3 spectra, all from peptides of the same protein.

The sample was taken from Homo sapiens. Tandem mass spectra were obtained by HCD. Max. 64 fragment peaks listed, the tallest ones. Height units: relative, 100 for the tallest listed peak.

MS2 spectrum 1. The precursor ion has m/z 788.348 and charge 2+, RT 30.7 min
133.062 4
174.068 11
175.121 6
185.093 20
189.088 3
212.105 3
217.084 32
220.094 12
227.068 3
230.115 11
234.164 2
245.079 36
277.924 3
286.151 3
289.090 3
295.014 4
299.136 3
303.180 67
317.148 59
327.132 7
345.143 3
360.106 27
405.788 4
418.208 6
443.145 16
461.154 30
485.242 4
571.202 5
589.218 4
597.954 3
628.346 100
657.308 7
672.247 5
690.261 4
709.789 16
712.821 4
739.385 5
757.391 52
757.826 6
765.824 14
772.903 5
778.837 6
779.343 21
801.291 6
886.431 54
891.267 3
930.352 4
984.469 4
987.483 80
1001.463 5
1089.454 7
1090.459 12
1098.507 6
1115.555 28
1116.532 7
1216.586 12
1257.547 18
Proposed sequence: DEDTQTEEPLDQR, probability 0.99
Assigned peaks: 175.121 y1+ | 212.105 int TQ-H2O | 217.084 a2+ | 227.068 b2-H2O+ | 230.115 int TQ | 245.079 b2+ | 286.151 y2-NH3+ | 303.180 y2+ | 327.132 int DTQ-H2O | 345.143 int DTQ | 360.106 b3+ | 418.208 y3+ | 443.145 b4-H2O+ | 461.154 b4+ | 485.242 y8-H2O++ | 571.202 b5-H2O+ | 589.218 b5+ | 628.346 y5+ | 657.308 y11-H2O++ | 672.247 b6-H2O+ | 690.261 b6+ | 739.385 y6-H2O+ | 757.391 y6+ | 779.343 prec-H2O++ | 801.291 b7-H2O+ | 886.431 y7+ | 930.352 b8-H2O+ | 987.483 y8+ | 1098.507 y9-NH3+ | 1115.555 y9+ | 1216.586 y10+

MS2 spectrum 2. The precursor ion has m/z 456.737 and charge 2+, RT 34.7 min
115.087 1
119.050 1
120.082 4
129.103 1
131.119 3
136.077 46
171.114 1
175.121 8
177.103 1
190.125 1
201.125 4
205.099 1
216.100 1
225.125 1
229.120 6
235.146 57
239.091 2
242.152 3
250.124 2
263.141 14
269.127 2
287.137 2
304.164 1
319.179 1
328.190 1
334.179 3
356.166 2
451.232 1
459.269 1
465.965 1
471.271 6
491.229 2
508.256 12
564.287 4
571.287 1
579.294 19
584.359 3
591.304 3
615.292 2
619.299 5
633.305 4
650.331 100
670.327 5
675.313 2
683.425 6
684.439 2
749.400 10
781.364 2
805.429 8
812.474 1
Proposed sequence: YVAAGFER, probability 0.99
Assigned peaks: 120.082 imm F | 136.077 imm Y | 171.114 int VA | 175.121 y1+ | 177.103 int GF-CO | 205.099 int GF | 235.146 a2+ | 242.152 int VAA | 263.141 b2+ | 287.137 y2-NH3+ | 304.164 y2+ | 334.179 b3+ | 451.232 y3+ | 491.229 y4-NH3+ | 508.256 y4+ | 579.294 y5+ | 633.305 y6-NH3+ | 650.331 y6+ | 749.400 y7+

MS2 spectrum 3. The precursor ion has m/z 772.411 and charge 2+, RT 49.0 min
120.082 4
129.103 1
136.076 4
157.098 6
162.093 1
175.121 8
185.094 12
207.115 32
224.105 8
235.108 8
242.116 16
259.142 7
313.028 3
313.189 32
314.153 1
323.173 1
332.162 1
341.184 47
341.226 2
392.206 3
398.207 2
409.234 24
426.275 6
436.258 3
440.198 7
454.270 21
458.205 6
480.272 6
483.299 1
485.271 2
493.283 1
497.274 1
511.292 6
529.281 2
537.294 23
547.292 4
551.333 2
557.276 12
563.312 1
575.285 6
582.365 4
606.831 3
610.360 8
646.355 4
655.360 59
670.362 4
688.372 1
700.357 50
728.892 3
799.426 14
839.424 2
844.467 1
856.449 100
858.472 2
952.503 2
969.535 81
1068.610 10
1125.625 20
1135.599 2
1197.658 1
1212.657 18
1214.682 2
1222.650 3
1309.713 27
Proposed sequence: SFPSGVIGVYGAPHR, probability 0.99
Assigned peaks: 120.082 imm F | 129.103 int GV-CO | 136.076 imm Y | 157.098 int GV | 175.121 y1+ | 185.094 int PS | 207.115 a2+ | 224.105 int PSG-H2O | 235.108 b2+ | 242.116 int PSG | 314.153 b3-H2O+ | 332.162 b3+ | 341.184 int PSGV | 392.206 y3-NH3+ | 409.234 y3+ | 454.270 int PSGVI | 458.205 b5-H2O+ | 480.272 y4+ | 485.271 y9++ | 511.292 int PSGVIG | 537.294 y5+ | 547.292 a6+ | 557.276 b6-H2O+ | 563.312 y11++ | 575.285 b6+ | 606.831 y12++ | 646.355 y13-H2O++ | 655.360 y13++ | 670.362 b7-H2O+ | 688.372 b7+ | 700.357 y6+ | 728.892 y14++ | 799.426 y7+ | 839.424 y8-NH3+ | 844.467 b9+ | 856.449 y8+ | 952.503 y9-NH3+ | 969.535 y9+ | 1068.610 y10+ | 1125.625 y11+ | 1212.657 y12+ | 1309.713 y13+

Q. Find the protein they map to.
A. Doublecortin domain-containing protein 2B (DCDC2B, A2VCK2).

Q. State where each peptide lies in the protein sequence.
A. YVAAGFER (77-84), SFPSGVIGVYGAPHR (280-294), DEDTQTEEPLDQR (307-319).

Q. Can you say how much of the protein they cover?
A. 10% of the protein: 36 of 349 residues.